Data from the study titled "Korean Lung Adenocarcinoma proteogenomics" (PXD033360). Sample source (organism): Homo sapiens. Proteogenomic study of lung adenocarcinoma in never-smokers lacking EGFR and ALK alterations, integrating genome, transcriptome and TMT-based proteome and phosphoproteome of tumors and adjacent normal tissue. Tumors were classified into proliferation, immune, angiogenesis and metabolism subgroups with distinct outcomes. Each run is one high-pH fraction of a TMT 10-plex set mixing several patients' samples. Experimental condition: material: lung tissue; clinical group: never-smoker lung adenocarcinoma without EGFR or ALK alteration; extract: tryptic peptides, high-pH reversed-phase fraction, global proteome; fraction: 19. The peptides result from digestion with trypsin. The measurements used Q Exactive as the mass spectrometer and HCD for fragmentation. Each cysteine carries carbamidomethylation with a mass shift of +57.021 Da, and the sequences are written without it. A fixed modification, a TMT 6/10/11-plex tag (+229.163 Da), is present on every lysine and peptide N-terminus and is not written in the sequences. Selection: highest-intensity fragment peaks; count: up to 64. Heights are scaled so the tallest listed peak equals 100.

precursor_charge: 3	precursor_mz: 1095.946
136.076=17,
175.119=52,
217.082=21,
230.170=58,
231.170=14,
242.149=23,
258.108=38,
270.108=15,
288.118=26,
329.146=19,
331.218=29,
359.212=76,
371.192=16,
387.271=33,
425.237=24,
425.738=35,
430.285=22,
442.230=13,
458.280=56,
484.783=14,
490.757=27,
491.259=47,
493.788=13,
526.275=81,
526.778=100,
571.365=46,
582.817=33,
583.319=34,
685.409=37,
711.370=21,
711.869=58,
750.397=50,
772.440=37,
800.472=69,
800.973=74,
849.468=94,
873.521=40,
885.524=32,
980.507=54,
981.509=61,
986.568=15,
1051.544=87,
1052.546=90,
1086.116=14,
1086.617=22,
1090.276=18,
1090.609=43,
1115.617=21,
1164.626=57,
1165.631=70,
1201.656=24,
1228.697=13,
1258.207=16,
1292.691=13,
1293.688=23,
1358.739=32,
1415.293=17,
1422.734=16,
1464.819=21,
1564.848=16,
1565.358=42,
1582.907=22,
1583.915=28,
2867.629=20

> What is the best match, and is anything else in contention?
- EVLNSITELSEIEPNVFLRPFLEVIR (very high)

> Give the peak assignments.
y1 = 175.119; cleaved tag = 230.170; a1 = 331.218; b1 = 359.212; y3 = 387.271; a2 = 430.285; b2 = 458.280; b3 = 571.365; b4 = 685.409; b5 = 772.440; y13^2 = 800.472; y13^2 M+1 = 800.973; y7 = 873.521; b6 = 885.524; b7 = 986.568; y18^2 = 1086.116; y18^2 M+1 = 1086.617; precursor-17^3 = 1090.276; precursor-17^3 M+1 = 1090.609; b8 = 1115.617; b9 = 1228.697; y13-17 = 1582.907; y13-17 M+1 = 1583.915

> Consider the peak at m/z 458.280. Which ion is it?
Assignment for m/z 458.280: b2, i.e. the first 2 residues (EV), charge 1+.

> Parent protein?
Golgi-specific brefeldin A-resistance guanine nucleotide exchange factor 1 (GBF1, Q92538), residues 48 to 73.

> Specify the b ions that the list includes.
b1, b2, b3, b4, b5, b6, b7, b8 and b9.